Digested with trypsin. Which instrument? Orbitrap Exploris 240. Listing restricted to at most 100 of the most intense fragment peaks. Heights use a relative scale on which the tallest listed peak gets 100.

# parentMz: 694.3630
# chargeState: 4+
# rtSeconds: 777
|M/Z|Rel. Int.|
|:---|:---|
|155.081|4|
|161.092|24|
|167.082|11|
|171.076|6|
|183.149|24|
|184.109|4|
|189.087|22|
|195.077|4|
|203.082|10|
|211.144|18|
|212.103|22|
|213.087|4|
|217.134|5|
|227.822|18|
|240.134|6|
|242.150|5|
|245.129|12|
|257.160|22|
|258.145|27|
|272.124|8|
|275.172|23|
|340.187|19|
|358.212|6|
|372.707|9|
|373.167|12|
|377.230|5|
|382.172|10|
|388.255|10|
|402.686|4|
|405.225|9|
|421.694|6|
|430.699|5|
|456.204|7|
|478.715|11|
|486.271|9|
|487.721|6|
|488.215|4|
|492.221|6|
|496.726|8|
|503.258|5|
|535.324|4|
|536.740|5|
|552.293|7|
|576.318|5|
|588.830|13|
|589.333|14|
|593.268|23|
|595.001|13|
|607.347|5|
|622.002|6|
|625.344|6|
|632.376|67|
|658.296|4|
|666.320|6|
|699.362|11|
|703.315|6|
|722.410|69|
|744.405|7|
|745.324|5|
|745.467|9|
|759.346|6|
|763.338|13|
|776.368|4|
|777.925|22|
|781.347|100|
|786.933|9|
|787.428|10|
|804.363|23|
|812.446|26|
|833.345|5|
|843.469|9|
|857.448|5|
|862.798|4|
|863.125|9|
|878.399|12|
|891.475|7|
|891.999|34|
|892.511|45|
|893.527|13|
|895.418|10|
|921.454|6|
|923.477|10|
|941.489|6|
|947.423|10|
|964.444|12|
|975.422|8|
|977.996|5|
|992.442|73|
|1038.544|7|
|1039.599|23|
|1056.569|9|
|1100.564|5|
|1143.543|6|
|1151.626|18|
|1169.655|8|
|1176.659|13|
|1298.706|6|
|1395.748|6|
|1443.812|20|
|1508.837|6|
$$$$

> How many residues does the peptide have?
24 amino acid residues.

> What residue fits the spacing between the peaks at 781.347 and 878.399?
The residue mass of proline (P) is 97.053, which matches the gap of 97.052.

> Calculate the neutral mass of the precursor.
The m/z less the proton mass (1.00728), all multiplied by 4, is 2773.423 Da.

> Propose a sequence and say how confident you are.
STTGRYDPNPLEPGLHFFLPFIQK
Estimated probability: 99%
Other possibilities: none

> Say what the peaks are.
781.35	b7+
992.44	b9+
722.41	y12++
632.38	y5+
892.00	y15++
258.15	y2-NH3+
183.15	int. PL-CO
161.09	a2+
275.17	y2+
1039.60	y8+
189.09	b2+
212.10	int. PN
257.16	y2-H2O+
777.93	y13-H2O++
1443.81	y12+
340.19	int. PLE
211.14	int. PL
589.33	y9++ M+1
588.83	y9++
1176.66	y9+
595.00	y15+++
763.34	b7-H2O+
245.13	int. PF
878.40	b8+
964.44	a9+
699.36	int. PGLHFF
787.43	y13++ M+1
388.26	y3+
382.17	b7-H2O++
843.47	y14++
745.47	y6+
486.27	int. PFIQ
405.23	int. PGLH
786.93	y13++
975.42	b9-NH3+
496.73	b9++
272.12	b3-H2O+
552.29	int. PGLHF
492.22	int. GRYD
358.21	int. FLP
171.08	b2-H2O+
666.32	b6+
487.72	b9-H2O++
217.13	int. PF-CO
503.26	b5+
242.15	int. IQ
536.74	b10-NH3++
607.35	int. PLEPGL
430.70	b8-H2O++
488.22	b9-NH3++
213.09	int. DP
184.11	int. PN-CO
155.08	int. PG
535.32	y4+
862.80	y22+++

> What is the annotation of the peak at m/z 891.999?
At m/z 891.999: y15++, corresponding to the last 15 residues (PLEPGLHFFLPFIQK), charge 2+.

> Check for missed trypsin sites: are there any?
Cleavage did not occur after R5; the total is 1.

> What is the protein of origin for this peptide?
Prohibitin family protein (F2N06_02995, A0A6C7URG6), residues 72 to 95.

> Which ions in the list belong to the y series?
y2, y3, y4, y5, y6, y8, y9, y12, y13, y14, y15 and y22.